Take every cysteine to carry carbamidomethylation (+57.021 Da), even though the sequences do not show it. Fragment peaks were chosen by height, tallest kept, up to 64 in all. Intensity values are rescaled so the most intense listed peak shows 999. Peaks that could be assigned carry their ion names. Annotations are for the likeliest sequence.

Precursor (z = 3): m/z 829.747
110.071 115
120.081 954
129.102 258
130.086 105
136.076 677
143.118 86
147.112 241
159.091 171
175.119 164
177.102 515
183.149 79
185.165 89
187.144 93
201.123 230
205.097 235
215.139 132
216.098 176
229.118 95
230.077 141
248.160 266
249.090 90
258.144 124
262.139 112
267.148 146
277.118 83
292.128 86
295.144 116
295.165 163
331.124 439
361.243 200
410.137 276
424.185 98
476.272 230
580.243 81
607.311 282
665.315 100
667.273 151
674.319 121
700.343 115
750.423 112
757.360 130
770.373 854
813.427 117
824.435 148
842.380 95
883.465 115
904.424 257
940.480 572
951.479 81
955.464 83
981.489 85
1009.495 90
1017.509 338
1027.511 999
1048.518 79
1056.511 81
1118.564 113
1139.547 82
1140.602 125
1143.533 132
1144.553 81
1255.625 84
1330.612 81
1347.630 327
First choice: unassigned

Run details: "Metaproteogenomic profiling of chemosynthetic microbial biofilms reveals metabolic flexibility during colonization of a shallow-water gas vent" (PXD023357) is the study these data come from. The sample: organism: microbial mat metagenome (Epsilon- and Gammaproteobacteria); material: filamentous microbial biofilm; setting: shallow-water marine gas vent, about 3 m depth; extract: total protein, Laemmli buffer and urea, in-gel trypsin digest; method: label-free nanoLC-MS/MS, C18, Q Exactive HF, data-dependent acquisition. Enzymatic digestion was performed using trypsin.